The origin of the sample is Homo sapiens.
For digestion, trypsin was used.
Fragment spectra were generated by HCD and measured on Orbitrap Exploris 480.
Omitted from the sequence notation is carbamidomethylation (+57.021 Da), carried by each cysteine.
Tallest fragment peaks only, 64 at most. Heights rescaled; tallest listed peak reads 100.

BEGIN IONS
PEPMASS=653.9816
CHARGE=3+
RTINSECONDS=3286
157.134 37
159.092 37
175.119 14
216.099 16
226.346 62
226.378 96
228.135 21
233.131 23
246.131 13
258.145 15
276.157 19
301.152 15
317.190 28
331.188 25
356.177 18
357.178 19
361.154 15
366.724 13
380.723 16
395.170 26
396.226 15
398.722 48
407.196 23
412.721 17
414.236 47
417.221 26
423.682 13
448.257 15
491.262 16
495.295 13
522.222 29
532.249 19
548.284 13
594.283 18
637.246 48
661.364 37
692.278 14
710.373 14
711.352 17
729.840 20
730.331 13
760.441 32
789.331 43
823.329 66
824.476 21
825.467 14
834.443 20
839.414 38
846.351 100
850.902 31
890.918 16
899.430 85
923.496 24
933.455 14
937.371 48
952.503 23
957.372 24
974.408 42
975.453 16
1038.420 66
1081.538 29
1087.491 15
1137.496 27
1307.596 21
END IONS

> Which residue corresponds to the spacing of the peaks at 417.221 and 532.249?
The separation is 115.028, consistent with aspartate (D) at residue mass 115.027.

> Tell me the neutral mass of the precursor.
1958.923 Da. Working: subtract the proton mass 1.00728 from the m/z, then multiply by 3.

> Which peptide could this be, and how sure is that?
AIQTVSCLLQGPCDAGNR
Match probability: 0.99

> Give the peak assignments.
a2 at 157.134 | y1 at 175.119 | int SCL at 361.154 | y7(2+) at 395.170 | b4-H2O at 396.226 | b4 at 414.236 | y4 at 417.221 | y8(2+) at 423.682 | b5-H2O at 495.295 | y5 at 532.249 | y6 at 692.278 | y7 at 789.331 | y8 at 846.351 | y9-NH3 at 957.372 | y9 at 974.408 | y10 at 1087.491
Probably co-isolated: YPIEHGIITNWDDMEK, 3+, precursor 654.31. Ions: y2 at 276.157 | y3 at 407.196 | y4 at 522.222 | y5 at 637.246 | y6 at 823.329 | b8 at 923.496 | y7 at 937.371 | y8 at 1038.420